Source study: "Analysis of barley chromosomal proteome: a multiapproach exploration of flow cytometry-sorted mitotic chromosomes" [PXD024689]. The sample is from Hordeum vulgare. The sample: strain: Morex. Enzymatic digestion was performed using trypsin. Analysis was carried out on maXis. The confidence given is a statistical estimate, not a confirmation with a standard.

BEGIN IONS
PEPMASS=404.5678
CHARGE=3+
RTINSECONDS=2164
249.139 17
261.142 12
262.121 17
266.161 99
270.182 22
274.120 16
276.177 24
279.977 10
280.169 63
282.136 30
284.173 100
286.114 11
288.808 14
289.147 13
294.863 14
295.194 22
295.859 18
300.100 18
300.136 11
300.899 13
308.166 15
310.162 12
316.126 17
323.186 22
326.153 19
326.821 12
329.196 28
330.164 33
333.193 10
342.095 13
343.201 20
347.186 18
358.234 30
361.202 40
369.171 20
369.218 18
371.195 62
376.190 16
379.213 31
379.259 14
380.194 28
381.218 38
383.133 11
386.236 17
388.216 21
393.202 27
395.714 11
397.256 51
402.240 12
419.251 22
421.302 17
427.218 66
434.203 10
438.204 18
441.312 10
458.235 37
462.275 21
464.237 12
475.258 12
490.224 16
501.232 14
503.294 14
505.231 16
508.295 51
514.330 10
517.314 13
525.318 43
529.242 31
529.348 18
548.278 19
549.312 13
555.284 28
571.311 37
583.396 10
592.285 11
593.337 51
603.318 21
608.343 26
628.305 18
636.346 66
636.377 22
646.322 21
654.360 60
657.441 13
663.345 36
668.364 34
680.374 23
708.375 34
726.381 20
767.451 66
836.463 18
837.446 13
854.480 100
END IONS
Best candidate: FIPSLEQLHK (secure, 99%)
Molecular formula: C57H90N14O15 | Precursor error: +8.7 ppm | Matched intensity: 37% | Cleavages seen: 6 of 9 | Protein: fumarate hydratase (LOC123448683, A0A8I6XFJ2) | Taxon: Hordeum vulgare | Observed mass: 1210.682 Da
Peak labels:
266.161  y2-H2O
284.173  y2
371.195  int. LEQ
379.213  int. QLH
397.256  y3
427.218  int. PSLE
508.295  y4-NH3
525.318  y4
555.284  int. PSLEQ
636.346  y5-H2O
654.360  y5
668.364  int. PSLEQL
767.451  y6
836.463  y7-H2O
837.446  y7-NH3
854.480  y7